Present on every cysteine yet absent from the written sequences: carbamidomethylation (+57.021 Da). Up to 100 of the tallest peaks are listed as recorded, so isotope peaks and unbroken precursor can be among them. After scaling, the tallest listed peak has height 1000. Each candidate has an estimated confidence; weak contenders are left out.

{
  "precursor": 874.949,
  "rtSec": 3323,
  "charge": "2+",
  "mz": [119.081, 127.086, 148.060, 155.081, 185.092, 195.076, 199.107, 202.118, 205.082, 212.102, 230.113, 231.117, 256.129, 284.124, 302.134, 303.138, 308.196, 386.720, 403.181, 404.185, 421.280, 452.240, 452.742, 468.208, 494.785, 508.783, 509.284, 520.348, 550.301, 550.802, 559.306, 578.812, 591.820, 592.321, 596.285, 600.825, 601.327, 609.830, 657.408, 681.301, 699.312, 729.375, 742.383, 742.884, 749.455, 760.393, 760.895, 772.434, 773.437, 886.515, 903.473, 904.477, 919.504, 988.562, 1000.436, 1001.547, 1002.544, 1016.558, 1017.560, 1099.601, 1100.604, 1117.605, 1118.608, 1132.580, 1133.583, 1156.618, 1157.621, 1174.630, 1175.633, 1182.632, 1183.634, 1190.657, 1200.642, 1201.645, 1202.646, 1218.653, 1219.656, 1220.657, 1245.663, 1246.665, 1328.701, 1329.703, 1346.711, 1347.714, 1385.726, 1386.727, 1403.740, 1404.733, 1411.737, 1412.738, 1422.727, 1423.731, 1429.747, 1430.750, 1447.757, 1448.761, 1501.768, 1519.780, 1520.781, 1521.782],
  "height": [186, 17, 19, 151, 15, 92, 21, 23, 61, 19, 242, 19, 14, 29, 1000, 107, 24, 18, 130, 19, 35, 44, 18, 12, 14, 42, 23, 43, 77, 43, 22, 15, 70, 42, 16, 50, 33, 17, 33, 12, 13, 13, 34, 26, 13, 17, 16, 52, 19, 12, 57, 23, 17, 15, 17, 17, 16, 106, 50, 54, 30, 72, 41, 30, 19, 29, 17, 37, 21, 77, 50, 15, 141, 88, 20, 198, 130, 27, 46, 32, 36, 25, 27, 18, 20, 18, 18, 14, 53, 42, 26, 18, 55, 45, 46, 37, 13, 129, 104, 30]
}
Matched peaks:
ion	m/z
y1 +E	148.060
y2 +G	205.082
y3 +P	302.134
y4 +T	403.181
y9	1000.436
y13	1422.727
y14 +P	1519.780
y14^2	760.393
b2 +TQ	230.113
b7	749.455
b8 +H	886.515
b9 +D	1001.547
b10 +M	1132.580
b11 +L	1245.663
b12 +T	1346.711
b13 +T	1447.757
y3-H2O	284.124
y14-H2O	1501.768
b2-H2O	212.102
b12-H2O	1328.701
b13-H2O	1429.747
a2	202.118
internal PG-CO	127.086
internal PG	155.081
internal TP	199.107
internal TPG	256.129
internal PPL	308.196
internal PPLI	421.280
internal PPLIV	520.348
internal PPLIVH	657.408
b2+i	231.117
y3+i	303.138
y4+i	404.185
y14^2+i	760.895
b9+i	1002.544
b10+i	1133.583
b11+i	1246.665
b12-H2O+i	1329.703
b12+i	1347.714
y13+i	1423.731
b13-H2O+i	1430.750
b13+i	1448.761
y14+i	1520.781
y14+2i	1521.782
Best match: TQPPLIVHDMLTTPGE
Est. probability: 99%
Modified residues: none
Matched intensity: 53%
Bond coverage: 11 of 15
Peptide ends: one end was not made by the enzyme

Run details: Experimental condition: organism: Brassica napus; material: rapeseed protein isolate; extract: alkaline extraction, acid precipitation, soluble at pH 7.2, ultrafiltration 3 kDa. Cleavage enzyme: trypsin. Tandem mass spectra were obtained on Orbitrap Exploris 480 by means of HCD fragmentation.